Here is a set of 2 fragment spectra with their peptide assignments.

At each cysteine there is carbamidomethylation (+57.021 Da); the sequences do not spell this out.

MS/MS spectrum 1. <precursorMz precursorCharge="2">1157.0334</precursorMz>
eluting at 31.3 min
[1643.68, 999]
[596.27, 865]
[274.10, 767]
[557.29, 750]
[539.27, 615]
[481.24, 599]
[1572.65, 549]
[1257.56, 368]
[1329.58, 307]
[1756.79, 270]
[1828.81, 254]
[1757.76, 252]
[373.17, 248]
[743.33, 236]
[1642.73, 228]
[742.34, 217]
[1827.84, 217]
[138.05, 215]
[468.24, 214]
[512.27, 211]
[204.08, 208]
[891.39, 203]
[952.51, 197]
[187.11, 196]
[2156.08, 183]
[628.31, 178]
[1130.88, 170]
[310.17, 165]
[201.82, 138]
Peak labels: y_2 (310.17), y_4 (481.24), y_5 (596.27), y_6 (743.33), y_10 (1257.56), y_13 (1572.65), y_14 (1643.68), y_15 (1756.79), y_16 (1827.84), b_3 (274.10), b_4 (373.17), b_6 (557.29), b_5-H2O (468.24), b_6-H2O (539.27)
Suggested sequence: SADVLALADEAGFYFFN(deam)GNYK
Estimated probability: 98%
Not ruled out: -
Source protein: ADAMTS-like protein 2 (Adamtsl2, Q7TSK7) | Neutral mass: 2312.052 Da

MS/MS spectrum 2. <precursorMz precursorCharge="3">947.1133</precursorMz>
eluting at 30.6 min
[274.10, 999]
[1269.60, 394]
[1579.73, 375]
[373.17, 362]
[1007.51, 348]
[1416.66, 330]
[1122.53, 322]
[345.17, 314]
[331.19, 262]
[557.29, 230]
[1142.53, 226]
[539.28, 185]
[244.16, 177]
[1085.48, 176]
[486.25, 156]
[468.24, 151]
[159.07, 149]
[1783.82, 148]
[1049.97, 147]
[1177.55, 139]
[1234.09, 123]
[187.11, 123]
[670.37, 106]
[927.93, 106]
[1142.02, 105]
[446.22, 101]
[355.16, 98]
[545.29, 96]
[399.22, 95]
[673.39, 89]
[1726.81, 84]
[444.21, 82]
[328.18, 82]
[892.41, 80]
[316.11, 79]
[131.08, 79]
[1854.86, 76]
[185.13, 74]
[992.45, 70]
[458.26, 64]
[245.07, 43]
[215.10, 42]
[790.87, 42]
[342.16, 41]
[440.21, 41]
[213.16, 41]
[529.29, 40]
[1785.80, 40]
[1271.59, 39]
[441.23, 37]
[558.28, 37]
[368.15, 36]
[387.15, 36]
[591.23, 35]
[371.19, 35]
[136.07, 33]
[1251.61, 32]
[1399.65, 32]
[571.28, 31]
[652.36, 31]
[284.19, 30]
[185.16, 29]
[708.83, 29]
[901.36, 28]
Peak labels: y_2 (244.16), y_3 (331.19), y_4 (446.22), y_5 (545.29), y_6 (673.39), y_9 (1007.51), y_10 (1122.53), y_11 (1269.60), y_12 (1416.66), y_12++ (708.83), y_13 (1579.73), y_14 (1726.81), y_15 (1783.82), y_15++ (892.41), y_16 (1854.86), y_16++ (927.93), y_17++ (992.45), y_18++ (1049.97), y_19++ (1085.48), y_20++ (1142.02), y_21++ (1177.55), y_22++ (1234.09), b_2 (159.07), b_3 (274.10), b_4 (373.17), b_5 (486.25), b_6 (557.29), b_7 (670.37), y_4-NH3++ (215.10), y_12-NH3 (1399.65), b_4-H2O (355.16), b_5-H2O (468.24), b_6-H2O (539.28), b_7-H2O (652.36), a_2 (131.08), a_4 (345.17), a_6 (529.29), internal LA (185.13), internal VL-CO (185.16), internal VL (213.16), internal DE (245.07), internal VLA (284.19), internal ADE (316.11), internal DVL (328.18), internal GFY (368.15), internal ALAD (371.19), internal ADEA (387.15), internal ADVL (399.22), imm Y (136.07), y_20++ isotope (1142.53)
Suggested sequence: SADVLALADEAGFYFFN(deam)GNYKVDSPK
Estimated probability: 99%
Not ruled out: -
Source protein: ADAMTS-like protein 2 (Adamtsl2, Q7TSK7) | Neutral mass: 2838.318 Da

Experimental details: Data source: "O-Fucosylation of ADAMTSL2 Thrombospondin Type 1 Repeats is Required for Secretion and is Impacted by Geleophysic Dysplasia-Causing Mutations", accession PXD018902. This one is from Mus musculus. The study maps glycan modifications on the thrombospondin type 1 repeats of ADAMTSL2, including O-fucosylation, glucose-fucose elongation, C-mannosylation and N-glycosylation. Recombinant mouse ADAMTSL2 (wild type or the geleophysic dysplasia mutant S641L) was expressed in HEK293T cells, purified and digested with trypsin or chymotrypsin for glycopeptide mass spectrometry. Digestion of the proteins employed trypsin. Mass spectrometer: Q Exactive. Fragmentation method: HCD.